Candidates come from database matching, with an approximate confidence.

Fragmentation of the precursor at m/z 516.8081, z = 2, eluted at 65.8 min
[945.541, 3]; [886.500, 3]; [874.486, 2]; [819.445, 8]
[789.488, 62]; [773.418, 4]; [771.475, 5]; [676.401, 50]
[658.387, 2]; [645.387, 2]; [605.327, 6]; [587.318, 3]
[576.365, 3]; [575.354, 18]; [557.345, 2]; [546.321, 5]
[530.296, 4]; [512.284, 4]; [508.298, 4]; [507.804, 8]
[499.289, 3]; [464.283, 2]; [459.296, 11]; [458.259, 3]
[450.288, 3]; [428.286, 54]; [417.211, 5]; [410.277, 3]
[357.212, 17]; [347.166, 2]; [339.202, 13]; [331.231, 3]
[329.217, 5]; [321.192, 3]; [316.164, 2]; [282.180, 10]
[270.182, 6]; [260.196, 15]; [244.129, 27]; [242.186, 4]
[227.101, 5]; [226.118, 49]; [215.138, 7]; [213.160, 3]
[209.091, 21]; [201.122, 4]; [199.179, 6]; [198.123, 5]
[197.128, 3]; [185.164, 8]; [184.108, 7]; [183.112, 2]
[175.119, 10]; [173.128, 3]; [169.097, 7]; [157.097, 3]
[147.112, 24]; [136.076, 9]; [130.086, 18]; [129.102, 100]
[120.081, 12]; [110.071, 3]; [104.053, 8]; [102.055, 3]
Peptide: DKLTFPALK - confident
Mods: none | Molecular formula: C49H81N11O13 | Calculated monoisotopic mass: 1031.6015 Da | Bonds covered: 8 of 8 | Protein match: CTLH domain-containing protein (AXG93_392s1340, A0A176WRY7) | Taxon: Marchantia polymorpha | Residues whose order the peaks leave open: none
Annotation:
120.081,F immonium
129.102,y1-H2O
130.086,y1-NH3
147.112,y1
169.097,int(PA)
197.128,int(LT-H2O)
215.138,int(LT)
226.118,b2-H2O
227.101,b2-NH3
242.186,y2-H2O
244.129,b2
260.196,y2
282.180,int(PAL)
316.164,int(FPA)
329.217,a3
331.231,y3
339.202,b3-H2O
357.212,b3
410.277,y4-H2O
417.211,int(TFPA)
428.286,y4
450.288,y8-H2O++
458.259,b4
459.296,y8++
507.804,prec-H2O++
508.298,prec-NH3++
575.354,y5
587.318,b5-H2O
605.327,b5
658.387,y6-H2O
676.401,y6
771.475,y7-H2O
773.418,b7
789.488,y7
886.500,b8

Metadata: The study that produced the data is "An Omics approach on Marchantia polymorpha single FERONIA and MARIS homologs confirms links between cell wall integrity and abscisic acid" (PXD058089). The sample originates from Marchantia polymorpha. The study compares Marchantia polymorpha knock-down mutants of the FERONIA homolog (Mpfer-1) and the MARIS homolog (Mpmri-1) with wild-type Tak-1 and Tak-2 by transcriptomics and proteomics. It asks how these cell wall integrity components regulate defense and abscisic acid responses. The sample: run type: fraction series; material: thallus with rhizoids; pooled conditions: Tak-1, Tak-2, Mpfer-1, Mpmri-1; extract: strong cation exchange fractionation; fraction: SCX fraction 8. Digestion: trypsin. Tandem mass spectra were obtained on Q Exactive Plus by means of HCD fragmentation.